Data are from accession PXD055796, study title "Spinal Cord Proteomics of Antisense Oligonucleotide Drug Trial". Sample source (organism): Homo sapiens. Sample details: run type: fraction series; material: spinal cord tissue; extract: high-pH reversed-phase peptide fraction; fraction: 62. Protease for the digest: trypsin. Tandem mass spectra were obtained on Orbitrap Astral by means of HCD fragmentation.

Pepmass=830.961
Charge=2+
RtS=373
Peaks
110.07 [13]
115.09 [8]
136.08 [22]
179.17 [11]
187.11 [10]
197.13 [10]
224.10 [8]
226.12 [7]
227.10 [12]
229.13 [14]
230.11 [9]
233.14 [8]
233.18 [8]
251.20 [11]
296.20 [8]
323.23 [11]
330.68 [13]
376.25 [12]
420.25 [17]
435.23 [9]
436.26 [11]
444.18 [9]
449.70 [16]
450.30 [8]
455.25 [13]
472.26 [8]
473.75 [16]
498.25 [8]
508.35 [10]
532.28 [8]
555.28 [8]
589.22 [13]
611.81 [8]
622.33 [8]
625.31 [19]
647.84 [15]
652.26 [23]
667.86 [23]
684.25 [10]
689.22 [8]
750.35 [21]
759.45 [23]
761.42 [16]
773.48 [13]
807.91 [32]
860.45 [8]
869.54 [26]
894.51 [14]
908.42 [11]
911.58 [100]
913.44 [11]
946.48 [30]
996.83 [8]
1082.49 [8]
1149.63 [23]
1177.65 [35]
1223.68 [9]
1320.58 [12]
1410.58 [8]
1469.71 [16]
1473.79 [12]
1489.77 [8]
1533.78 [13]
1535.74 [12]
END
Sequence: [TMTpro]-N[Deamidated]AGSDPVVIVSAAR
Reliability: 40%
Next best: something else, probability 60%
Observed mass: 1659.907 Da
Peak identities: 911.58 [y9] | 420.25 [b1] | 750.35 [b5] | 946.48 [b7] | 229.13 [y2-NH3] | 1223.68 [y13-H2O] | 296.20 [int PVV] | 508.35 [int PVVIV]